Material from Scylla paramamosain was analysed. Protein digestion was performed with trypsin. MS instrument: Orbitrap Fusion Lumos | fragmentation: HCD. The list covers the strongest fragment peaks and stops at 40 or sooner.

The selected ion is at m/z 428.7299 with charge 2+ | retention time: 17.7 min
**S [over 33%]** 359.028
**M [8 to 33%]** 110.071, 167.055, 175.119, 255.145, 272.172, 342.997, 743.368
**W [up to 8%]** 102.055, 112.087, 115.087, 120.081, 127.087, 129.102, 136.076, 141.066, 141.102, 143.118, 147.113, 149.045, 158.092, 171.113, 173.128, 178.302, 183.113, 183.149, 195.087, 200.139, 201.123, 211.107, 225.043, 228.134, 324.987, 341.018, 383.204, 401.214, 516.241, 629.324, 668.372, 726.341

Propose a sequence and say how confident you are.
{"INIDEPR": "99%"}

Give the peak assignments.
imm E: 102.055
imm R-NH3: 112.087
y1-NH3: 158.092
y1: 175.119
a2: 200.139
b2-NH3: 211.107
b2: 228.134
y2-NH3: 255.145
y2: 272.172
y3-H2O: 383.204
y3: 401.214
y4: 516.241
y5: 629.324
y6-NH3: 726.341
y6: 743.368

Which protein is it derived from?
Sidoreflexin (O3P69_006727, A0AAW0U3V4), residues 22 to 28.

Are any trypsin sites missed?
None.

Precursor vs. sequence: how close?
Compared with the calculated m/z (428.7298), the error amounts to +0.3 ppm.

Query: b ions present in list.
b2.